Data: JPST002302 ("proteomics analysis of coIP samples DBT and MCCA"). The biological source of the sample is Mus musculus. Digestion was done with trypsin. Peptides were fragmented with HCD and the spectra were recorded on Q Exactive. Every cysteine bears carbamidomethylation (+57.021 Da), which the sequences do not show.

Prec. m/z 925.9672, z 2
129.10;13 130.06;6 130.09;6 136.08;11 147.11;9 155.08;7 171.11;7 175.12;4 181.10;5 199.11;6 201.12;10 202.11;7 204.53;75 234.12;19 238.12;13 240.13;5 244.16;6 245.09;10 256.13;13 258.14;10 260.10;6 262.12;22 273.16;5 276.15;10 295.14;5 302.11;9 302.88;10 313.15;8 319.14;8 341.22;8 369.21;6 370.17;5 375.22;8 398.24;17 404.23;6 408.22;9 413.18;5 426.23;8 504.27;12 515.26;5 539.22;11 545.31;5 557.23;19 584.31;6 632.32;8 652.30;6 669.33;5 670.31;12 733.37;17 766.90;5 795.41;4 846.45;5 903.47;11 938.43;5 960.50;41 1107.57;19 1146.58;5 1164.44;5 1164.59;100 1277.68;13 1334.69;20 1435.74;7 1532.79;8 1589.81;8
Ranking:
1. NFGPTGIGFGGLTQQ(+0.98)VEK - strong
Modified residues: deamidation on Q15
Molecular formula: C83H127N21O27
Calculated mass: 1849.9210 Da
Precursor mass error: -0.6 ppm
Fragment assignments:
ion	m/z
y1-H2O	129.10
y1-NH3	130.09
y1	147.11
internal GP	155.08
internal GI	171.11
internal PT-H2O	181.10
internal PT	199.11
a2	234.12
internal GPT-H2O	238.12
b2-NH3	245.09
internal GPT	256.13
y2-H2O	258.14
b2	262.12
y2	276.15
b3-NH3	302.11
internal GPTG	313.15
b3	319.14
internal PTGI	369.21
y3	375.22
internal PTGIG	426.23
y4	504.27
b6-NH3	557.23
y5	632.32
b7-H2O	669.33
b7-NH3	670.31
y6	733.37
y15++	766.90
y16++	795.41
y7	846.45
y8	903.47
y9	960.50
y10	1107.57
y11-H2O	1146.58
y11	1164.59
y12	1277.68
y13	1334.69
y14	1435.74
y15	1532.79
y16	1589.81